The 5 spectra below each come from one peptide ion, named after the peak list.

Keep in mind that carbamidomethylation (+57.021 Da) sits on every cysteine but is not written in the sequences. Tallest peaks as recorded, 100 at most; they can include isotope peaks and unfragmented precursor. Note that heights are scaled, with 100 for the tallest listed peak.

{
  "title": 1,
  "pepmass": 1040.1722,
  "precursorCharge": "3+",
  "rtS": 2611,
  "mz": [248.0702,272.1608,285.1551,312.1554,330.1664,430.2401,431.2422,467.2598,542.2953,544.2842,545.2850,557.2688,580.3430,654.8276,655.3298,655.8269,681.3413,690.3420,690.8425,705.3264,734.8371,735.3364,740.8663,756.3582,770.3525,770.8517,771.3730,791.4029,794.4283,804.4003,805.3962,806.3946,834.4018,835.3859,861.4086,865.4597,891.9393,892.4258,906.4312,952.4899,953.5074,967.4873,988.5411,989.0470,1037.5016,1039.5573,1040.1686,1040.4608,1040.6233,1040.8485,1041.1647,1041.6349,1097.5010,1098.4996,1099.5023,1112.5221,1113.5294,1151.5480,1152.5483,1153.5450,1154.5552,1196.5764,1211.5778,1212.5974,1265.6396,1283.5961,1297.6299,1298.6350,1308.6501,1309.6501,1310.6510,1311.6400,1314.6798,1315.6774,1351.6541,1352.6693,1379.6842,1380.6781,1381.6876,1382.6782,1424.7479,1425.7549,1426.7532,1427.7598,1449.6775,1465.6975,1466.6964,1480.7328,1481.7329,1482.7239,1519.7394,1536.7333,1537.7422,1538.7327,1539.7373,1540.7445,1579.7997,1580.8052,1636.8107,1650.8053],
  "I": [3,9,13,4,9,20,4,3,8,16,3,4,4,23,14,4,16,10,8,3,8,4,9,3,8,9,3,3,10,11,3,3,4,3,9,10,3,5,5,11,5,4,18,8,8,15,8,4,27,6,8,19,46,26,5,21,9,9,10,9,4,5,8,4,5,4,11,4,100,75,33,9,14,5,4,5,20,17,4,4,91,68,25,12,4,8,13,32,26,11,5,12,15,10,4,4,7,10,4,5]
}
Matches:
* CSNSKKVWYEWAVTAPVCSAIHNPTGR, 99%
Calculated monoisotopic mass: 3117.4913 Da; Intensity explained: 48%; From protein: Protein arginine N-methyltransferase 5 (PRMT5, O14744); Location: 605-631
Ions assigned:
b2 248.07
int AVT 272.16
y4 430.24
y4+i 431.24
y5 544.28
y5+i 545.29
y12^2 654.83
y12^2+i 655.33
y12^2+2i 655.83
y6 681.34
y13^2 690.34
y13^2+i 690.84
b6 705.33
b11^2 734.84
b11^2+i 735.34
y14^2 740.87
b12^2 770.35
b12^2+i 770.85
y7 794.43
b7 804.40
b14-18^2 861.41
y8 865.46
y9 952.49
parent^3 1040.17
y10 1112.52
y10+i 1113.53
y11 1211.58
y12 1308.65
y12+i 1309.65
y12+2i 1310.65
y13 1379.68
y13+i 1380.68
y13+2i 1381.69
y14 1480.73
y14+i 1481.73
y14+2i 1482.72
y15 1579.80
y15+i 1580.81
y16 1650.81

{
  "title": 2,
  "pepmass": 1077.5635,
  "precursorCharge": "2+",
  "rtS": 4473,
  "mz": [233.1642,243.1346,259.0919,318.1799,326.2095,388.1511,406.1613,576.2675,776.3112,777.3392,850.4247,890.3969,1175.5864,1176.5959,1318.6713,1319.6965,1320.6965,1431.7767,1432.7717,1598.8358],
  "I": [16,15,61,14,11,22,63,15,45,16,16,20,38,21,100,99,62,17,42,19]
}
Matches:
* EEFIGFLPYEADAEILAVK, 90%
Calculated monoisotopic mass: 2153.0932 Da; Intensity explained: 29%; From protein: 52 kDa repressor of the inhibitor of the protein kinase (THAP12, O43422); Location: 291-309
Ions assigned:
int EI 243.13
b2 259.09
int FIG 318.18
b3-18 388.15
b3 406.16
b5 576.27
y13 1431.78

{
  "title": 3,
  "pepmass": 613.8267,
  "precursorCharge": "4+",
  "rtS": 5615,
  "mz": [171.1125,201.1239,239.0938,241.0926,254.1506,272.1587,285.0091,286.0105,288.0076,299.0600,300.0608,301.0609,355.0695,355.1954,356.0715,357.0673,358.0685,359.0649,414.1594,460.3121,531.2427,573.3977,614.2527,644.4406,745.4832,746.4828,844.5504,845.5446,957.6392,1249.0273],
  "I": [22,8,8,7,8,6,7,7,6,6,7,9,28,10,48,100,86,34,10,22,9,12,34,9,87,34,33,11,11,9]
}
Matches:
* AVSDASAGDYGSAIETLVTAISLIK, 90%
Calculated monoisotopic mass: 2451.2745 Da; Intensity explained: 37%; From protein: Cleavage and polyadenylation specificity factor subunit 6 (CPSF6, Q16630); Location: 432-456
Ions assigned:
b2 171.11
int SAI-18 254.15
int SAI 272.16
y4 460.31
b6 531.24
y5 573.40
y6 644.44
y7 745.48
y7+i 746.48
y8 844.55
y9 957.64

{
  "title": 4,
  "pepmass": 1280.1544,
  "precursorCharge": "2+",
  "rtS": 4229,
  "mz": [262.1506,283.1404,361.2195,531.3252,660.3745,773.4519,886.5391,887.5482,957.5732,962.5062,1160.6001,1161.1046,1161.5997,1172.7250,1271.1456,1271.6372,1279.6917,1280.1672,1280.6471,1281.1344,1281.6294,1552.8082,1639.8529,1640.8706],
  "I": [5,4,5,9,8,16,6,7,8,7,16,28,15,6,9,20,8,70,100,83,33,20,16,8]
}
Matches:
* (pyro)-QGAPGQGGGGGLSHEDTLALLEGLVSR, 90%
Calculated monoisotopic mass: 2558.2725 Da; Intensity explained: 35%; From protein: SUN domain-containing protein 2 (SUN2, Q9UH99); Location: 312-338
Ions assigned:
y2 262.15
int PGQ 283.14
y3 361.22
y5 531.33
y6 660.37
y7 773.45
y8 886.54
y8+i 887.55
y9 957.57
y19^2 962.51
y24^2 1160.60
y24^2+i 1161.10
y24^2+2i 1161.60
parent-18^2 1271.15
parent-17^2 1271.64
y15 1639.85

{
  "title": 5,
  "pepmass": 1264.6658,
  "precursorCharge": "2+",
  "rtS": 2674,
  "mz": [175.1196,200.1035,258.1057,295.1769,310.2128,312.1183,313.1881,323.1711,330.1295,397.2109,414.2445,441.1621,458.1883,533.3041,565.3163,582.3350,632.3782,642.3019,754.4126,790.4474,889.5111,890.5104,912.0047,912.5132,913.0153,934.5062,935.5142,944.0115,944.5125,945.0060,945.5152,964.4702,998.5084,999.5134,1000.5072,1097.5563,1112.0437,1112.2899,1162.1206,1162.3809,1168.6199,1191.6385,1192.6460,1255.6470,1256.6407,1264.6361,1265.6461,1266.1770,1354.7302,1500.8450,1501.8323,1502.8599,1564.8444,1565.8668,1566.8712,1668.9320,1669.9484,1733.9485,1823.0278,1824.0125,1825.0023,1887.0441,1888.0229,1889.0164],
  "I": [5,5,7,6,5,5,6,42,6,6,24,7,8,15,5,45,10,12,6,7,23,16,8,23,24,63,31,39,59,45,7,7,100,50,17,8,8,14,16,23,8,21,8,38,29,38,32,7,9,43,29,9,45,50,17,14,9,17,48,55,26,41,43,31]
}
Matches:
* LAQEEAPGPAPLVSAVPM(ox)ATPAPAAR, 90%
Calculated monoisotopic mass: 2527.3105 Da; Intensity explained: 60%; From protein: Calmodulin-regulated spectrin-associated protein 3 (CAMSAP3, Q9P1Y5); Location: 938-963
Ions assigned:
y1 175.12
int AQ 200.10
b3-18 295.18
int PLV 310.21
int EEA-18 312.12
b3 313.19
int APGP 323.17
int EEA 330.13
y4 414.24
int AQEE 458.19
int PGPAPL 533.30
y6-17 565.32
y6 582.34
b6 642.30
y8 754.41
y10-64 934.51
y10-64+i 935.51
y20^2 944.01
y20^2+i 944.51
y20^2+2i 945.01
y20^2+3i 945.52
b10 964.47
y10 998.51
y10+i 999.51
y11 1097.56
y12 1168.62
y13 1255.65
y13+i 1256.64
y14 1354.73
y16-64 1500.85
y16 1564.84
y18-64 1668.93
y18-64+i 1669.95
y20-64 1823.03
y20 1887.04

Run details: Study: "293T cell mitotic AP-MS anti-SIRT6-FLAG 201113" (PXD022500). The biological source of the sample is Homo sapiens. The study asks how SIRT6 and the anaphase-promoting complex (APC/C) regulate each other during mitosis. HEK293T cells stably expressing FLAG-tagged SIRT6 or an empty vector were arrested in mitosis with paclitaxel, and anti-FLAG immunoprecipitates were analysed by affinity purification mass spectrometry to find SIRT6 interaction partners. Recorded for this sample: strain: HEK293T; material: cells; treatment: paclitaxel (mitotic arrest); time: mitosis; medium: DMEM with 10% fetal bovine serum; extract: anti-FLAG immunoprecipitation, in-gel digest. Digestion: trypsin. MS2 spectra: HCD, acquired on Q Exactive HF.